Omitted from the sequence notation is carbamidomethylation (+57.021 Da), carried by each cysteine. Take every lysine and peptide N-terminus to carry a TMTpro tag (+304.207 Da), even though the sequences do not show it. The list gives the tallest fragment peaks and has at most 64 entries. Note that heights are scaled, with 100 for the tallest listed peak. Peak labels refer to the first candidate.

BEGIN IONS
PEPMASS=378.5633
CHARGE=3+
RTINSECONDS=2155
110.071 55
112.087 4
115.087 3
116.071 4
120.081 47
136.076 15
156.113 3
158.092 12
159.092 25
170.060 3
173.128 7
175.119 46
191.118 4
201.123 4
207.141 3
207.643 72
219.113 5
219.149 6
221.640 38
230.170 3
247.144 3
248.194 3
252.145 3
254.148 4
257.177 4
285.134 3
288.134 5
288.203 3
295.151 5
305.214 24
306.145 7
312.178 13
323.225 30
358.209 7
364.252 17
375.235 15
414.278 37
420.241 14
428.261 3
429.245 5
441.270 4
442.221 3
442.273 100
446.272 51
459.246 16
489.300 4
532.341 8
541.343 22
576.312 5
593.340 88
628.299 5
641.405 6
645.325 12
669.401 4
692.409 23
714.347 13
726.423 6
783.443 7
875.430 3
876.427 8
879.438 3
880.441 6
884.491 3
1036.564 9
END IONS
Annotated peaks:
442.273: b(1)
593.340: y(5)
110.071: imm(H)
446.272: y(4)
120.081: imm(F)
175.119: y(1)
221.640: b(1) 2+
414.278: a(1)
305.214: tag ion
692.409: y(6)
541.343: b(2)
375.235: y(3)
158.092: y(1)-NH3
358.209: y(3)-NH3
173.128: SL-CO internal
306.145: FAS internal
219.149: VF-CO internal
429.245: y(4)-NH3
576.312: y(5)-NH3
288.134: FAS-H2O internal
219.113: FA internal
201.123: SL internal
191.118: FA-CO internal
112.087: imm(R-NH3)
288.203: y(2)
428.261: y(4)-H2O
247.144: VF internal
Possible sequences:
1. HVFASLR (confidence 99%)
PTMs: only the fixed ones
Chemical formula: C46[13C]7H85N13[15N]2O12
Precursor error: +0.3 ppm
Explained intensity: 64%
Bond coverage: 6 of 6
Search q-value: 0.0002
Precursor neutral mass: 1132.668 Da
Residues the ladder does not order: none

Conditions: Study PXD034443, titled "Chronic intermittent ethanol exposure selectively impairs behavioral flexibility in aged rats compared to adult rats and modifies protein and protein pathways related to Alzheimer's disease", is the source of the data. Taxon: Rattus norvegicus. Proteolysis: trypsin. Instrument: Q Exactive HF.